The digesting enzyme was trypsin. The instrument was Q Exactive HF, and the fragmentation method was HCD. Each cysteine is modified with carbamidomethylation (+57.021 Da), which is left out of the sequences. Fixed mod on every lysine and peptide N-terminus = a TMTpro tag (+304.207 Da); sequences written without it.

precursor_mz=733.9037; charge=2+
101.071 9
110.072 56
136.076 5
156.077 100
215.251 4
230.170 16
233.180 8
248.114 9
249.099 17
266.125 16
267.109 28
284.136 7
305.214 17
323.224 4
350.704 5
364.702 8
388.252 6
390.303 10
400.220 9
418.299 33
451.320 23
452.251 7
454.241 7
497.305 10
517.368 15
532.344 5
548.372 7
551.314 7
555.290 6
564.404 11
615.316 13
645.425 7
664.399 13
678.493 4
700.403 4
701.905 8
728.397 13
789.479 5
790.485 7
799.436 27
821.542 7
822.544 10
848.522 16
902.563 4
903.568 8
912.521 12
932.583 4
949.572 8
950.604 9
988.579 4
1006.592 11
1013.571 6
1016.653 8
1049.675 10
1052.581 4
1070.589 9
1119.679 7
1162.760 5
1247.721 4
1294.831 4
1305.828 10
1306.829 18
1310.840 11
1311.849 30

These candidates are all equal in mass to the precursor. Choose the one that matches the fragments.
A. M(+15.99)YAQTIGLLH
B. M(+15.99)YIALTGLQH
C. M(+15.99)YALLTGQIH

(B)
The matched b and y ions number 3 for A, 11 for B and 9 for C.

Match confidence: almost certain, 99%
Peak identities: 101.071 Imm-Q, 110.072 Imm-H, 136.076 Imm-Y, 156.077 y1, 266.125 y2-H2O, 267.109 y2-NH3, 284.136 y2, 305.214 tag ion, 400.220 int. TGLQ, 452.251 b1, 454.241 y4, 551.314 b2-CH4SO, 555.290 y5, 615.316 b2, 664.399 b3-CH4SO, 700.403 a3, 701.905 precursor-CH4SO 2+, 728.397 b3, 799.436 b4, 848.522 b5-CH4SO, 912.521 b5, 949.572 b6-CH4SO, 1006.592 b7-CH4SO, 1013.571 b6, 1052.581 b7-H2O, 1070.589 b7, 1119.679 b8-CH4SO